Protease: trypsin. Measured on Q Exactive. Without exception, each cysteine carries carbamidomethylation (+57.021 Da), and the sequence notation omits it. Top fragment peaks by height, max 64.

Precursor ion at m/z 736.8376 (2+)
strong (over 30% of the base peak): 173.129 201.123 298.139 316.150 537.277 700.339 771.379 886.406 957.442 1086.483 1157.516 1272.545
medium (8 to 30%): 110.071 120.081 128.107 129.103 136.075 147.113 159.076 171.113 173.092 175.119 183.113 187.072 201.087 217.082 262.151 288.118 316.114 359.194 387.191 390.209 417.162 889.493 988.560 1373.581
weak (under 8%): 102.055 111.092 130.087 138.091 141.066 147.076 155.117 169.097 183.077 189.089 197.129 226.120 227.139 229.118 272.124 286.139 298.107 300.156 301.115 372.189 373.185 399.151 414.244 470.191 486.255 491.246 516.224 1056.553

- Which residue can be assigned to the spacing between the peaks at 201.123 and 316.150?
  The gap equals 115.027 and corresponds to aspartate (D), which has a residue mass of 115.027.

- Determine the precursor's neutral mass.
  1471.661 Da, calculated as (m/z − 1.00728) × 2.

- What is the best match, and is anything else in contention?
  * VTDAEADAYFQSR, probability 99%

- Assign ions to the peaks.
  y1+ +R at 175.119, y2+ +S at 262.151, y3+ +Q at 390.209, y4+ +F at 537.277, y5+ +Y at 700.339, y6+ +A at 771.379, y7+ +D at 886.406, y8+ +A at 957.442, y9+ +E at 1086.483, y10+ +A at 1157.516, y11+ +D at 1272.545, b2+ +VT at 201.123, b3+ +D at 316.150, b4+ +A at 387.191, b5+ +E at 516.224, y3-NH3+ at 373.185, b2-H2O+ at 183.113, b3-H2O+ at 298.139, a2+ at 173.129, a4+ at 359.194, internal DA-CO at 159.076, internal AE-CO at 173.092, internal AE-H2O at 183.077, internal DA at 187.072, internal TD-CO at 189.089, internal AE at 201.087, internal TD at 217.082, internal AEA at 272.124, internal TDA at 288.118, internal DAE at 316.114, internal TDAE at 417.162, imm E at 102.055, imm F at 120.081, imm Y at 136.075

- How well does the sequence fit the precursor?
  Computed m/z 736.8362, giving +1.8 ppm error.

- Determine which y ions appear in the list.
  y1, y2, y3, y4, y5, y6, y7, y8, y9, y10 and y11.

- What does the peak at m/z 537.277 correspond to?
  The ion y4+ gives the peak at m/z 537.277; it corresponds to the last 4 residues (FQSR), charge 1+.

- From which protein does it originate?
  Pyridoxine/pyridoxamine 5'-phosphate oxidase (pdxH, Q1DCS1), residues 109 to 121.